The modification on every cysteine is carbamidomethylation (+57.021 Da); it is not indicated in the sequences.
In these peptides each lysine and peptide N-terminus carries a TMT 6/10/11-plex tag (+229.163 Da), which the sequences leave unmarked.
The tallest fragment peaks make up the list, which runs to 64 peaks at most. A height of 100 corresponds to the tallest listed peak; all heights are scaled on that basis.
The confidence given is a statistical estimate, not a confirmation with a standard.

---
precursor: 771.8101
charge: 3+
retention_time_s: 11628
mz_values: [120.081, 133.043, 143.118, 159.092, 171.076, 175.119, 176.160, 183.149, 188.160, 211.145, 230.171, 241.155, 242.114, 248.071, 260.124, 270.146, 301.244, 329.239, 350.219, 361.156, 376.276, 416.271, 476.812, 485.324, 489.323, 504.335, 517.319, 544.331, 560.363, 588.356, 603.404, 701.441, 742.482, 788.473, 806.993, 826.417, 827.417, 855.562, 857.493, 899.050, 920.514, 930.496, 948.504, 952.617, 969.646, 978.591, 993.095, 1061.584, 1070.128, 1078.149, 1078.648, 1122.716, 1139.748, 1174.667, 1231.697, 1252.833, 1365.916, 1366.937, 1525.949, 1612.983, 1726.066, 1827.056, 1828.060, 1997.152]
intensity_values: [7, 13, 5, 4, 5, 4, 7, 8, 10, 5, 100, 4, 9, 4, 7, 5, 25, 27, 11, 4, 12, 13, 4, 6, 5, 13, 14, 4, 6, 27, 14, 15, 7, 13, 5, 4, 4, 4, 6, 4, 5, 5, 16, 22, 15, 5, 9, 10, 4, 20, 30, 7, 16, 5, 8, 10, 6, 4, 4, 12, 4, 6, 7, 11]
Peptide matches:
#1 VSTALSCLLGLPLRVQK: very strong
Theoretical neutral mass: 2312.4020 Da
Explained intensity: 76%
Bond coverage: 14 of 16
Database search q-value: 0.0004
Protein: RNA 3'-terminal phosphate cyclase (RtcA, Q9D7H3)
Location: 22-38
Residues the ladder does not order: P12-R14
Interpreted peaks: 376.276 -> y1; 504.335 -> y2; 603.404 -> y3; 969.646 -> y6; 485.324 -> y6²⁺; 1139.748 -> y8; 1252.833 -> y9; 1365.916 -> y10; 1525.949 -> y11; 1612.983 -> y12; 806.993 -> y12²⁺; 1726.066 -> y13; 899.050 -> y14²⁺; 993.095 -> y16²⁺; 329.239 -> b1; 416.271 -> b2; 517.319 -> b3; 588.356 -> b4; 701.441 -> b5; 788.473 -> b6; 948.504 -> b7; 1061.584 -> b8; 1174.667 -> b9; 1231.697 -> b10; 742.482 -> y4-NH3; 855.562 -> y5-NH3; 952.617 -> y6-NH3; 476.812 -> y6-NH3²⁺; 1122.716 -> y8-NH3; 930.496 -> b7-H2O; 301.244 -> a1; 489.323 -> a3; 560.363 -> a4; 920.514 -> a7; 183.149 -> int(LP-CO); 211.145 -> int(LP); 242.114 -> int(STA-H2O); 248.071 -> int(SC); 260.124 -> int(STA); 361.156 -> int(LSC); 133.043 -> imm. C(cam); 230.171 -> tag ion

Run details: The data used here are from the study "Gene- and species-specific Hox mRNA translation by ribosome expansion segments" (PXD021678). Organism of origin: Mus musculus. The study asks how a stem-loop in the 5' UTR of mouse Hoxa9 mRNA recruits ribosomes through rRNA expansion segment ES9S. RNA-protein complexes were pulled down with 4xS1m-aptamer fusion RNAs (Hoxa9 elements P3 and P4 in C3H/10T1/2 cell lysate; Hoxa9 IRES180 and an unrelated viral IRES in E11.5 embryo lysate) against an aptamer-only control, and quantified by TMT 6plex. Conditions of this sample: strain: C3H/10T1/2; material: cell lysate; extract: 4xS1m aptamer RNA pulldown, RNase A eluate. Proteins were digested with trypsin. Spectra from LTQ Orbitrap Elite, fragmentation method HCD.